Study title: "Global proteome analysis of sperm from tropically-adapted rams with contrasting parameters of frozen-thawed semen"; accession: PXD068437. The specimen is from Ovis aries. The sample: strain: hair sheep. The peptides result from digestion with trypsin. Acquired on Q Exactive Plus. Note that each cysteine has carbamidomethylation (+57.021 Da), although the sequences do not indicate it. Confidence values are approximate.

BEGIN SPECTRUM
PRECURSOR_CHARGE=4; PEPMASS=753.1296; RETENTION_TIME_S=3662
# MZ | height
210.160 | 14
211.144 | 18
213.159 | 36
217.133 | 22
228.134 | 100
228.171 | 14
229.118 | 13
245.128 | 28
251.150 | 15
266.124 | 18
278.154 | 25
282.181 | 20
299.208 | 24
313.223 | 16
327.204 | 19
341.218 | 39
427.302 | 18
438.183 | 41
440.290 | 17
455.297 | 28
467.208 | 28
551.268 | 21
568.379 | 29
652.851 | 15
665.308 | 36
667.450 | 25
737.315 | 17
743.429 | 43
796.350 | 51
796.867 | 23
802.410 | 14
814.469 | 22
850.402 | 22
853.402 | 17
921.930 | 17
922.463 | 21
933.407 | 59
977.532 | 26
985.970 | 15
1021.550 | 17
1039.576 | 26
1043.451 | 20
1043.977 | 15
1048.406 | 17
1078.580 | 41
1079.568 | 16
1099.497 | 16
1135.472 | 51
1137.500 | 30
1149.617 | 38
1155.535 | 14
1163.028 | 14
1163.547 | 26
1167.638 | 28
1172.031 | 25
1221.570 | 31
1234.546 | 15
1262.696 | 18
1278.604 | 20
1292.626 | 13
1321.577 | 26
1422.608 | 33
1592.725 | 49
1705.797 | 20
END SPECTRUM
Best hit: KVGAVIVEQDGAHLGLTSVSDHMNLCMK, firm
Formula: C127H213N37O41S3 | Theoretical neutral mass: 3008.4882 Da | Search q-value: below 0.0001
Peaks accounted for: 278.154 = y2; 438.183 = y3; 551.268 = y4; 665.308 = y5; 796.350 = y6; 933.407 = y7; 467.208 = y7++; 1135.472 = y9; 1234.546 = y10; 1321.577 = y11; 1422.608 = y12; 1592.725 = y14; 796.867 = y14++; 1705.797 = y15; 853.402 = y15++; 921.930 = y16++; 985.970 = y18++; 1172.031 = y21++; 1221.570 = y22++; 228.171 = b2; 455.297 = b5; 568.379 = b6; 667.450 = b7; 1039.576 = b10; 1167.638 = b12; 652.851 = b13++; 1163.028 = y21-H2O++; 210.160 = b2-H2O; 211.144 = b2-NH3; 1078.580 = b11-H2O; 1079.568 = b11-NH3; 1149.617 = b12-H2O; 427.302 = a5; 213.159 = int. VI; 228.134 = int. NL; 229.118 = int. VE; 251.150 = int. HL; 266.124 = int. GAH; 327.204 = int. VGAV; 341.218 = int. GAVI